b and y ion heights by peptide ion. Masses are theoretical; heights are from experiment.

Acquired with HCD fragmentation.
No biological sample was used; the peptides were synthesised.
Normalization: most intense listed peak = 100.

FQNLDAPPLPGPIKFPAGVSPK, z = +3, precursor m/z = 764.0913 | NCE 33
```
* 147.113 -> 4 y1
* 244.166 -> 26 y2
* 276.134 -> 58 b2
* 328.192 -> 1 y7(2+)
* 331.198 -> 18 y3
* 390.177 -> 25 b3
* 401.727 -> 1 y8(2+)
* 430.266 -> 1 y4
* 465.774 -> 1 y9(2+)
* 487.287 -> 3 y5
* 503.261 -> 4 b4
* 558.325 -> 1 y6
* 570.842 -> 3 y11(2+)
* 599.353 -> 3 y12(2+)
* 618.288 -> 3 b5
* 647.880 -> 36 y13(2+)
* 655.377 -> 14 y7
* 689.325 -> 3 b6
* 704.422 -> 2 y14(2+)
* 752.948 -> 7 y15(2+)
* 786.378 -> 1 b7
* 801.474 -> 100 y16(2+)
* 836.993 -> 16 y17(2+)
* 894.506 -> 14 y18(2+)
* 930.541 -> 4 y9
* 951.048 -> 5 y19(2+)
* 996.515 -> 1 b9
* 1008.070 -> 10 y20(2+)
* 1043.625 -> 1 y10
* 1140.678 -> 3 y11
* 1197.699 -> 3 y12
* 1294.752 -> 29 y13
* 1407.836 -> 1 y14
* 1504.889 -> 6 y15
* 1601.941 -> 3 y16
```

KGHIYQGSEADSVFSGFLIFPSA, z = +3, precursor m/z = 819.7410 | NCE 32
```
* 177.087 -> 11 y2
* 186.124 -> 1 b2
* 274.140 -> 100 y3
* 323.183 -> 2 b3
* 421.208 -> 23 y4
* 436.267 -> 5 b4
* 500.746 -> 4 b9(2+)
* 536.265 -> 4 b10(2+)
* 593.778 -> 8 b11(2+)
* 599.330 -> 4 b5
* 637.294 -> 14 b12(2+)
* 647.376 -> 1 y6
* 686.828 -> 11 b13(2+)
* 727.389 -> 5 b6
* 760.362 -> 9 b14(2+)
* 784.410 -> 3 b7
* 803.878 -> 6 b15(2+)
* 832.389 -> 15 b16(2+)
* 871.442 -> 3 b8
* 905.923 -> 22 b17(2+)
* 962.465 -> 12 b18(2+)
* 1019.007 -> 3 b19(2+)
* 1071.522 -> 3 b10
* 1186.549 -> 4 b11
* 1273.581 -> 6 b12
* 1372.649 -> 7 b13
* 1519.718 -> 1 b14
```

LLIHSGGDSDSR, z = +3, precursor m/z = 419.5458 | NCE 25
```
* 175.119 -> 7 y1
* 227.175 -> 23 b2
* 262.151 -> 44 y2
* 377.178 -> 10 y3
* 459.189 -> 73 y9(2+)
* 464.210 -> 13 y4
* 515.731 -> 100 y10(2+)
* 572.273 -> 85 y11(2+)
* 636.258 -> 6 y6
* 693.280 -> 15 y7
* 780.312 -> 46 y8
```

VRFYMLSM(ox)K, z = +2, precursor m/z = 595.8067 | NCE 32
```
* 147.113 -> 100 y1
* 256.177 -> 10 b2
* 294.148 -> 19 y2
* 349.178 -> 5 b5(2+)
* 381.180 -> 22 y3
* 449.236 -> 7 b7(2+)
* 566.309 -> 23 b4
* 697.349 -> 40 b5
* 810.433 -> 54 b6
* 897.465 -> 48 b7
* 935.437 -> 6 y7
* 1044.500 -> 23 b8
```

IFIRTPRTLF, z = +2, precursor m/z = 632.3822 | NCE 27
```
* 166.086 -> 68 y1
* 261.160 -> 74 b2
* 279.170 -> 19 y2
* 374.244 -> 8 b3
* 442.777 -> 60 b7(2+)
* 493.301 -> 48 b8(2+)
* 502.306 -> 24 y8(2+)
* 530.345 -> 32 b4
* 549.843 -> 100 b9(2+)
* 575.840 -> 11 y9(2+)
* 631.393 -> 31 b5
* 734.420 -> 54 y6
```

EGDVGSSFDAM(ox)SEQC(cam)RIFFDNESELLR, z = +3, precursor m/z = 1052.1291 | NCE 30
```
* 175.119 -> 25 y1
* 187.071 -> 7 b2
* 288.203 -> 6 y2
* 302.098 -> 100 b3
* 401.167 -> 14 b4
* 401.287 -> 11 y3
* 458.188 -> 12 b5
* 545.220 -> 9 b6
* 617.362 -> 19 y5
* 632.252 -> 4 b7
* 769.902 -> 11 y12(2+)
* 849.917 -> 14 y13(2+)
* 860.447 -> 59 y7
* 913.946 -> 19 y14(2+)
* 975.474 -> 14 y8
* 978.468 -> 12 y15(2+)
* 1021.984 -> 38 y16(2+)
* 1095.501 -> 18 y17(2+)
* 1122.543 -> 25 y9
* 1131.020 -> 28 y18(2+)
* 1188.533 -> 30 y19(2+)
* 1262.068 -> 21 y20(2+)
* 1269.611 -> 19 y10
* 1305.584 -> 20 y21(2+)
* 1349.100 -> 15 y22(2+)
* 1377.610 -> 33 y23(2+)
* 1382.695 -> 4 y11
```

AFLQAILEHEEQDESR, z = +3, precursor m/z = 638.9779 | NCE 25
```
* 219.113 -> 34 b2
* 262.151 -> 4 y2
* 332.197 -> 13 b3
* 391.194 -> 2 y3
* 460.255 -> 4 b4
* 506.221 -> 1 y4
* 515.215 -> 6 y8(2+)
* 531.293 -> 5 b5
* 579.737 -> 7 y9(2+)
* 634.279 -> 2 y5
* 636.279 -> 20 y10(2+)
* 644.377 -> 2 b6
* 692.821 -> 30 y11(2+)
* 728.339 -> 95 y12(2+)
* 757.461 -> 1 b7
* 763.322 -> 3 y6
* 792.368 -> 76 y13(2+)
* 848.910 -> 100 y14(2+)
* 892.364 -> 3 y7
* 922.445 -> 4 y15(2+)
* 1029.423 -> 4 y8
* 1158.466 -> 3 y9
* 1271.550 -> 2 y10
```